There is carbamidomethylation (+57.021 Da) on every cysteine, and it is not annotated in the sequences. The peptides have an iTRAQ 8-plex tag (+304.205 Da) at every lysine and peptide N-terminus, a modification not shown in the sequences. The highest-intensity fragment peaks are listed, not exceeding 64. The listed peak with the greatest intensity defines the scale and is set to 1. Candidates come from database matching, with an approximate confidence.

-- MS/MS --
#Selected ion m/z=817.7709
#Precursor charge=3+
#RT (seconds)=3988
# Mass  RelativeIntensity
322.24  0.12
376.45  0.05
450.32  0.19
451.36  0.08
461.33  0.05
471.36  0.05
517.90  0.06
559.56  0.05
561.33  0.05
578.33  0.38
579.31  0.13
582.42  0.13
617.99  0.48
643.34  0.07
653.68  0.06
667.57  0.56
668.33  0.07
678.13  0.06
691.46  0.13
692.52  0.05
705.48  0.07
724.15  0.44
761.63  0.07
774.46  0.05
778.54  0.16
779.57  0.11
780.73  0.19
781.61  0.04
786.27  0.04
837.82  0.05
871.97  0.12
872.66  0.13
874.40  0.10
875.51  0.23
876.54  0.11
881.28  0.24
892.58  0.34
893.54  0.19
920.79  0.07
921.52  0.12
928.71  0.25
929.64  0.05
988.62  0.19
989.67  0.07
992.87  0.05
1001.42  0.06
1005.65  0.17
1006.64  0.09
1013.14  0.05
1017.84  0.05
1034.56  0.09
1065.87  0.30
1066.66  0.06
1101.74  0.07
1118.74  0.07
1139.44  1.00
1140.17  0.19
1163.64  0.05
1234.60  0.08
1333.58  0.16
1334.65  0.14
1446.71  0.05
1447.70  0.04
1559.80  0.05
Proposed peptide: ACQEQIEAVLLNSLQQFR
Est. probability: 0.99
Mods: only the fixed ones
Elemental formula: C99[13C]7H175N30[15N]O33S
Calculated mass: 2450.2894 Da
Matched intensity: 75%
Bonds covered: 14 of 17
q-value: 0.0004
Observed mass: 2450.291 Da
Explained peaks: 322.24: y2, 450.32: y3, 578.33: y4, 691.46: y5, 778.54: y6, 892.58: y7, 1005.65: y8, 1118.74: y9, 376.45: b1, 921.52: b5, 1034.56: b6, 1163.64: b7, 582.42: b7(2+), 1234.60: b8, 617.99: b8(2+), 667.57: b9(2+), 1446.71: b10, 724.15: b10(2+), 1559.80: b11, 780.73: b11(2+), 881.28: b13(2+), 1065.87: b16(2+), 1139.44: b17(2+), 561.33: y4-NH3, 875.51: y7-NH3, 988.62: y8-NH3, 1101.74: y9-NH3, 871.97: b13-H2O(2+), 928.71: b14-H2O(2+), 579.31: y4 13C, 692.52: y5 13C, 876.54: y7-NH3 13C, 989.67: y8-NH3 13C, 1006.64: y8 13C, 1447.70: b10 13C

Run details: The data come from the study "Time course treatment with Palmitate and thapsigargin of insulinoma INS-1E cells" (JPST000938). Sample: Rattus rattus. For digestion, trypsin was used. Precursors were fragmented using CID; instrument: LTQ Orbitrap Velos. Fragment masses are of low resolution, good to about 0.5 m/z.